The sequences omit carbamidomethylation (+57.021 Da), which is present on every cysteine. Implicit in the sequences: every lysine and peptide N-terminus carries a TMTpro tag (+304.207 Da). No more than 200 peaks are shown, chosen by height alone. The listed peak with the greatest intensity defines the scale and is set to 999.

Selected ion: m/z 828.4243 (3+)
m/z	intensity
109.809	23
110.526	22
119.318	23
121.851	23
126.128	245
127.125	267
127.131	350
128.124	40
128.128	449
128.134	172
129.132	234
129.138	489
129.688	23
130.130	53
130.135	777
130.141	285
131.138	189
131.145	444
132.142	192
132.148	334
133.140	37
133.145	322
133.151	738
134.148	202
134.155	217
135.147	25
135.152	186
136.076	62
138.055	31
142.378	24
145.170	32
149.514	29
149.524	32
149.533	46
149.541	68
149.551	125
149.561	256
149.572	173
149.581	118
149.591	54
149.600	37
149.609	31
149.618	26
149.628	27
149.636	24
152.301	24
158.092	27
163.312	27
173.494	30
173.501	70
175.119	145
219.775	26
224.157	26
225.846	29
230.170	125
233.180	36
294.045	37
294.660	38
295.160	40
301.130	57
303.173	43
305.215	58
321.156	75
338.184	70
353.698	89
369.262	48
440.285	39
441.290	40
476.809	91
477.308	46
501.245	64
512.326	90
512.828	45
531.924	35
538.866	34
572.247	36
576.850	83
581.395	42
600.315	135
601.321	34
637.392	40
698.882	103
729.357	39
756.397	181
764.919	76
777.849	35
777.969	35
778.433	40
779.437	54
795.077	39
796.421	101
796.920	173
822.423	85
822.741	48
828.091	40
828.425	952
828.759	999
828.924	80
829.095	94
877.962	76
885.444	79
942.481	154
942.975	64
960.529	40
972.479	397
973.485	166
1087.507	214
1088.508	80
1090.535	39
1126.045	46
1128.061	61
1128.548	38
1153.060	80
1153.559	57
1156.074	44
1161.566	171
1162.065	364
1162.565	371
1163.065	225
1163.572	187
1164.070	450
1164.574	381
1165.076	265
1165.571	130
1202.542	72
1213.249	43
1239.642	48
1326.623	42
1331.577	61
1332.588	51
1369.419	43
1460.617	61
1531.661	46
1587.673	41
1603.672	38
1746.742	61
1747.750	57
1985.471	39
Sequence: KSGAAEEDDSGVEVYYR, probability 0.99
Molecular formula: C95[13C]14H169N23[15N]4O38
Theoretical neutral mass: 2482.2473 Da
Error: +1.5 ppm
Share of listed intensity explained: 65%
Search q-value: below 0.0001
Protein's organism: Mus musculus
Neutral mass: 2482.251 Da
Marked peaks: 126.128 tag reporter, 127.125 tag reporter, 127.131 tag reporter, 128.124 tag reporter, 128.128 tag reporter, 128.134 tag reporter, 129.132 tag reporter, 129.138 tag reporter, 130.130 tag reporter, 130.135 tag reporter, 130.141 tag reporter, 131.138 tag reporter, 131.145 tag reporter, 132.142 tag reporter, 132.148 tag reporter, 133.140 tag reporter, 133.145 tag reporter, 133.151 tag reporter, 134.148 tag reporter, 134.155 tag reporter, 135.147 tag reporter, 135.152 tag reporter, 136.076 Y immonium, 158.092 y1-NH3, 175.119 y1, 305.215 tag ion, 321.156 y2-NH3, 338.184 y2, 369.262 b1^2, 441.290 b3^2, 476.809 b4^2, 477.308 b4^2 isotope, 501.245 y3, 512.326 b5^2, 512.828 b5^2 isotope, 576.850 b6^2, 600.315 y4, 601.321 y4 isotope, 698.882 b8^2, 729.357 y5, 756.397 b9^2, 822.423 precursor-H2O^3, 822.741 precursor-NH3^3, 828.425 precursor^3, 828.759 precursor^3 isotope, 829.095 precursor^3 2nd isotope, 877.962 b12^2, 885.444 y7, 942.481 b13^2, 942.975 b13^2 isotope, 972.479 y8, 973.485 y8 isotope, 1087.507 y9, 1088.508 y9 isotope, 1202.542 y10, 1331.577 y11, 1332.588 y11 isotope, 1460.617 y12, 1531.661 y13, 1746.742 y16, 1747.750 y16 isotope

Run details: The sample comes from Mus musculus. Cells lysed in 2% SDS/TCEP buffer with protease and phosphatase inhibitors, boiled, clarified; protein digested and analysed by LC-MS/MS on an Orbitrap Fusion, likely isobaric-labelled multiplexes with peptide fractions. The protease here was trypsin. Instrument used: Orbitrap Fusion. Fragmentation used: HCD.